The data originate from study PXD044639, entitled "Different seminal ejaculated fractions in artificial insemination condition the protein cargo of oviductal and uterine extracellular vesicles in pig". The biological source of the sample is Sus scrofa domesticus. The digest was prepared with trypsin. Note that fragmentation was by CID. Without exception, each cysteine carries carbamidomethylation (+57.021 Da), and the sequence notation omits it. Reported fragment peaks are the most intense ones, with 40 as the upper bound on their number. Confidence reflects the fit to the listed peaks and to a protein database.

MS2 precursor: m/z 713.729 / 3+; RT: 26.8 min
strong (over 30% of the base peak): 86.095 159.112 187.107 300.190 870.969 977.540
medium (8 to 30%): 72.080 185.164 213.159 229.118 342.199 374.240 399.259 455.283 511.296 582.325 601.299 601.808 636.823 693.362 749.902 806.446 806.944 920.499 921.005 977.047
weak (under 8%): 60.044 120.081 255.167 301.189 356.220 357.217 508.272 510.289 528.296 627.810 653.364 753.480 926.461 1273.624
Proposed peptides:
1) SVLVELILAFQDSAAAHNLK, high
Calculated monoisotopic mass: 2138.1736 Da; Bonds covered: 13 of 19; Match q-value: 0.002; Organism: Sus scrofa; Peptide ends: one end was not made by the enzyme; Residues the ladder does not order: S1-V2, F10-Q11, D12-A14, N18-K20
Assigned peaks:
mz,ion
60.044,a(1)
72.080,Imm-V
86.095,Imm-L/I
120.081,Imm-F
159.112,a(2)
185.164,internal VL-CO
187.107,b(2)
213.159,internal VL
229.118,internal VE
300.190,b(3)
342.199,internal LVE
356.220,internal ELI
357.217,y(3)-NH3
374.240,y(3)
399.259,b(4)
455.283,internal LVEL
510.289,b(5)-H2O
511.296,y(4)
528.296,b(5)
582.325,y(5)
601.299,y(11)^2
627.810,y(12)-H2O^2
636.823,y(12)^2
653.364,y(6)
693.362,y(13)^2
749.902,y(14)^2
806.446,y(15)^2
806.944,y(15)^2 isotope
870.969,y(16)^2
920.499,y(17)^2
921.005,y(17)^2 isotope
926.461,y(9)
977.047,y(18)^2